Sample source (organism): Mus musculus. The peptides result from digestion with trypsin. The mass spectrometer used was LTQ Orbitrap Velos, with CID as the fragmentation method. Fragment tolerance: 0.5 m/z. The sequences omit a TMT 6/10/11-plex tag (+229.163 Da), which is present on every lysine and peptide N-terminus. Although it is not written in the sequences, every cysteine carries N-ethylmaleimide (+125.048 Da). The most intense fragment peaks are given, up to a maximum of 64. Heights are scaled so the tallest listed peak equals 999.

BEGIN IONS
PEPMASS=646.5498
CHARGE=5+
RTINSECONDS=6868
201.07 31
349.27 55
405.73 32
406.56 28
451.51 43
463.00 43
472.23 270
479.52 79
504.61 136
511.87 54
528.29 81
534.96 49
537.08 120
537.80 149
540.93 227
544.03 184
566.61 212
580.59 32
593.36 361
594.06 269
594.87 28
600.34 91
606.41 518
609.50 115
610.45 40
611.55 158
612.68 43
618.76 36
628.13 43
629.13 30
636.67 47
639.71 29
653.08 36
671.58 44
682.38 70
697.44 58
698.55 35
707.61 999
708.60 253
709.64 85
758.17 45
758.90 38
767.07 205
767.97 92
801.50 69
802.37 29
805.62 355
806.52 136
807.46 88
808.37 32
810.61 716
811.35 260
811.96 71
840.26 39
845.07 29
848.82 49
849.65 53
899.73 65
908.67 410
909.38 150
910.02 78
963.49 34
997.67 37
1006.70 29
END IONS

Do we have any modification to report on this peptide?
The answer is no.

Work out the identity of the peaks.
y3 +HSK 600.34
y4 +P 697.44
y7^2 +EFI 544.03
y8^2 +M 609.50
y10^2 +CS 767.07
y11^3 +S 540.93
y13^2 +PV 908.67
y13^3 606.41
b6^2 537.08
b7^2 +L 593.36
b8^2 +C 707.61
b13^2 1006.70
b10^2 or y18^3 805.62
y5 or y11^2 810.61

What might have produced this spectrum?
* KLDSLGLCPVSCSMEFIPHSK [confident]

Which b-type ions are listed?
b6, b7, b8 and b13.